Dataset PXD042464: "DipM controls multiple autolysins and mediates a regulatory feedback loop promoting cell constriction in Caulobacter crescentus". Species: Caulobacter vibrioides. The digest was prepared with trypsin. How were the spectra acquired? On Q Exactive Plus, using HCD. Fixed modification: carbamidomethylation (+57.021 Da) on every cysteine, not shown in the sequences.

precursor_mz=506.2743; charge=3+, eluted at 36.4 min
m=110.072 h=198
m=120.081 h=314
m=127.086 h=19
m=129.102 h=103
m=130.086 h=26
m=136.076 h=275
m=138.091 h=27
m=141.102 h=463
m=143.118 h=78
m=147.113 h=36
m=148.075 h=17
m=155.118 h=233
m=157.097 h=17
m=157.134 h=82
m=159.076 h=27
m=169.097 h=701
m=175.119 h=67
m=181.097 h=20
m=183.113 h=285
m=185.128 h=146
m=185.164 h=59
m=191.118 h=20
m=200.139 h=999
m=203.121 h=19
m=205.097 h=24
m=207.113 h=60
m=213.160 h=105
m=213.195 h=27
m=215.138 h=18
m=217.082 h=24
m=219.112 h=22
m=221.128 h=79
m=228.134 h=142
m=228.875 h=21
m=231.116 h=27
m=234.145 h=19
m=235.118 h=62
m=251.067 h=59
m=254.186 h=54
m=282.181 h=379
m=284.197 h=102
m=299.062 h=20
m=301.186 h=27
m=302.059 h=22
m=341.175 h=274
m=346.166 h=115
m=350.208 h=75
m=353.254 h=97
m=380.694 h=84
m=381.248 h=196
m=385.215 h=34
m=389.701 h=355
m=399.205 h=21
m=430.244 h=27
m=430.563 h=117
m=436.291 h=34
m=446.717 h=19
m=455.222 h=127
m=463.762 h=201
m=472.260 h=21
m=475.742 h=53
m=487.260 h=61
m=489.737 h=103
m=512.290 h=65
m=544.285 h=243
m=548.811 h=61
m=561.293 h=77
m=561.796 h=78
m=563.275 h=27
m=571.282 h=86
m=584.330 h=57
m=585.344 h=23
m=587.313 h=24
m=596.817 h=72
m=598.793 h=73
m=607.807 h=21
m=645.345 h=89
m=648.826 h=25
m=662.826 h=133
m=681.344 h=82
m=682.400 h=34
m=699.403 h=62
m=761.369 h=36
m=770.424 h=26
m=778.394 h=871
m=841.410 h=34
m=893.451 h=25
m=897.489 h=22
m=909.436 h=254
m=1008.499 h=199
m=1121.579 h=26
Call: NLPAIVMPHGGPSAR (0.99)
Modifications: none
Formula: C66H109N21O18S
Theoretical neutral mass: 1515.7980 Da
Precursor mass error: +2.0 ppm
Intensity explained: 67%
Bonds covered: 11 of 14
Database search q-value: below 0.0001
Source protein: Acylamino-acid-releasing enzyme (CCNA_03355, A0A0H3CC42)
Protein's organism: Caulobacter vibrioides
Neutral mass: 1515.801 Da
Residues whose order the peaks leave open: N1-L2, P12-A14
Identified fragments: 175.119 (y1), 430.244 (y4), 487.260 (y5), 544.285 (y6), 681.344 (y7), 341.175 (y7(2+)), 778.394 (y8), 389.701 (y8(2+)), 909.436 (y9), 455.222 (y9(2+)), 1008.499 (y10), 1121.579 (y11), 561.293 (y11(2+)), 596.817 (y12(2+)), 645.345 (y13(2+)), 430.563 (y13(3+)), 228.134 (b2), 207.113 (y4-NH3(2+)), 761.369 (y8-NH3), 380.694 (y8-H2O(2+)), 200.139 (a2), 141.102 (internal PA-CO), 157.134 (internal AI-CO), 159.076 (internal SA), 169.097 (internal PA), 185.128 (internal AI), 185.164 (internal IV-CO), 203.121 (internal VM-CO), 213.160 (internal IV), 231.116 (internal VM), 235.118 (internal PH), 282.181 (internal LPA), 284.197 (internal AIV), 381.248 (internal PAIV), 512.290 (internal PAIVM), 110.072 (Imm-H), 561.796 (y11(2+) M+1)